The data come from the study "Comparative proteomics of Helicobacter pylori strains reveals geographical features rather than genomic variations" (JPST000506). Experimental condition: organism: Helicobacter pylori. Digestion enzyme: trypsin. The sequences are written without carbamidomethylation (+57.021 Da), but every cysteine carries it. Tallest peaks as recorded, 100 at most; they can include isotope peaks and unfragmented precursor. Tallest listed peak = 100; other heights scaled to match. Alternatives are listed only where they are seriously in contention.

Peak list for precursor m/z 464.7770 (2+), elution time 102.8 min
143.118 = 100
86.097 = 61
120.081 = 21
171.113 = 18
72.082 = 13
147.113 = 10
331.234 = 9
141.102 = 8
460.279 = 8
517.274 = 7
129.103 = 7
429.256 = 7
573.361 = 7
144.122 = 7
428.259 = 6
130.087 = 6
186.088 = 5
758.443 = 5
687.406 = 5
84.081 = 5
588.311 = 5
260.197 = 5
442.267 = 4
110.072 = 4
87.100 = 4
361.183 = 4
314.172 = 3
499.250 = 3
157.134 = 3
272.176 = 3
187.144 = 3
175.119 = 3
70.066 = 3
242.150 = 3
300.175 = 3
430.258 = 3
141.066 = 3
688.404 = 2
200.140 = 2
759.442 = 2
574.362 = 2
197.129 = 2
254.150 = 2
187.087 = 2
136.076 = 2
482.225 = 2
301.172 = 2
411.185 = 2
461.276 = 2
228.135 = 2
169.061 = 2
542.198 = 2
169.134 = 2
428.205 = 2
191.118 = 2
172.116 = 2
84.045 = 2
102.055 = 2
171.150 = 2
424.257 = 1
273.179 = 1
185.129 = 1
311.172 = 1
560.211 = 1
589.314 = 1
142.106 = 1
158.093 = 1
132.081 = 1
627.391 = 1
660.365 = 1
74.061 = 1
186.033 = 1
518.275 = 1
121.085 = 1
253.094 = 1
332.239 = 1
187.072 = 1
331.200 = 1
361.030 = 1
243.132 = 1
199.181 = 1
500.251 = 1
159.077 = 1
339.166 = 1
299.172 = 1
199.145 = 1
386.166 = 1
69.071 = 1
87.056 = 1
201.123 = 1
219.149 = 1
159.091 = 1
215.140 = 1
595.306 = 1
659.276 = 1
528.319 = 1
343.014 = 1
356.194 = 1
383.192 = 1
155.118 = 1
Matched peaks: 84.045 (immonium E-H2O), 84.081 (immonium K-NH3), 86.097 (immonium L/I), 87.056 (immonium N), 87.100 (immonium L/I+i), 102.055 (immonium E), 129.103 (y1-H2O), 130.087 (y1-NH3), 143.118 (a2), 144.122 (a2+i), 147.113 (y1), 157.134 (internal-LA-CO), 158.093 (internal-AN-CO), 171.113 (b2), 172.116 (b2+i), 185.129 (internal-LA), 186.088 (internal-AN), 200.140 (internal-NI-CO), 228.135 (internal-NI), 242.150 (b3), 260.197 (y2), 299.172 (internal-LAN), 314.172 (internal-IEA), 331.234 (y3), 332.239 (y3+i), 339.166 (b4-NH3), 356.194 (b4), 442.267 (y4-H2O), 460.279 (y4), 573.361 (y5), 574.362 (y5+i), 687.406 (y6), 688.404 (y6+i), 758.443 (y7), 759.442 (y7+i)
Top candidate: GLANIEALK
Estimated probability: 0.50
Other possibilities: GLANIEAIK 0.50